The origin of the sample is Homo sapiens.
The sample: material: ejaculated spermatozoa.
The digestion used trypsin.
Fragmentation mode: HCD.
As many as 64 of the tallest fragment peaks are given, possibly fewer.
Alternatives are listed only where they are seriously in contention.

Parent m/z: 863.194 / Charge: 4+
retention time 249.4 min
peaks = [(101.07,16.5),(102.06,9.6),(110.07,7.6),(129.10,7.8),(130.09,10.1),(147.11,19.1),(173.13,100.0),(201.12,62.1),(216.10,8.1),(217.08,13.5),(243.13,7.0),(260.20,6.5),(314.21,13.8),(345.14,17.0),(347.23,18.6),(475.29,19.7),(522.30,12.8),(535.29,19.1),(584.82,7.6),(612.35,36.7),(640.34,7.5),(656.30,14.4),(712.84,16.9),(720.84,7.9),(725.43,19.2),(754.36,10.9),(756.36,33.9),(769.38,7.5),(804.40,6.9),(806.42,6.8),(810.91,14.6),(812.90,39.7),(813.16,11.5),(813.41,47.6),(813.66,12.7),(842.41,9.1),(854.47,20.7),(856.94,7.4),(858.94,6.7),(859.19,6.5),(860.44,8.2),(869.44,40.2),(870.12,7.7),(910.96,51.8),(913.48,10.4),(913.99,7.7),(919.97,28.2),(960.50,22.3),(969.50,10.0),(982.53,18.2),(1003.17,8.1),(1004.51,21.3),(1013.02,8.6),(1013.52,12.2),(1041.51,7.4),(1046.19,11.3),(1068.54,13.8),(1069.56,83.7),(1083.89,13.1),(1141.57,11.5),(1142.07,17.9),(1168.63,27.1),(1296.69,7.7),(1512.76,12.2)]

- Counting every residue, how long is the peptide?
  Residue count: 30.

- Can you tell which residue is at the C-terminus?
  Lysine [K].

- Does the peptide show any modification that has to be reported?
  None.

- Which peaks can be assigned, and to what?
  147.11 → y1
260.20 → y2
347.23 → y3
475.29 → y4
612.35 → y5
725.43 → y6
854.47 → y7
982.53 → y8
1069.56 → y9
535.29 → y9^2
1168.63 → y10
584.82 → y10^2
1296.69 → y11
1512.76 → y13
806.42 → y14^2
856.94 → y15^2
870.12 → y23^3
1003.17 → y26^3
1046.19 → y27^3
1083.89 → y28^3
813.16 → y28^4
201.12 → b2
314.21 → b3
842.41 → b7
720.84 → b12^2
756.36 → b13^2
812.90 → b14^2
869.44 → b15^2
919.97 → b16^2
969.50 → b17^2
1013.02 → b18^2
1141.57 → b20^2
129.10 → y1-H2O
130.09 → y1-NH3
640.34 → y11-NH3^2
860.44 → b15-H2O^2
910.96 → b16-H2O^2
960.50 → b17-H2O^2
1004.51 → b18-NH3^2
1068.54 → b19-H2O^2
173.13 → a2
858.94 → p-NH3^4
216.10 → internal SQ
217.08 → internal SE
243.13 → internal LE
345.14 → internal SEQ
101.07 → imm Q
102.06 → imm E
110.07 → imm H
813.41 → b14^2 isotope
859.19 → p-NH3^4 isotope
1013.52 → b18^2 isotope
1142.07 → b20^2 isotope

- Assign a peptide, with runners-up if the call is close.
  #1 SLLEDFHSRPEEAILTVSEQVSQEIHQSLK, probability 0.99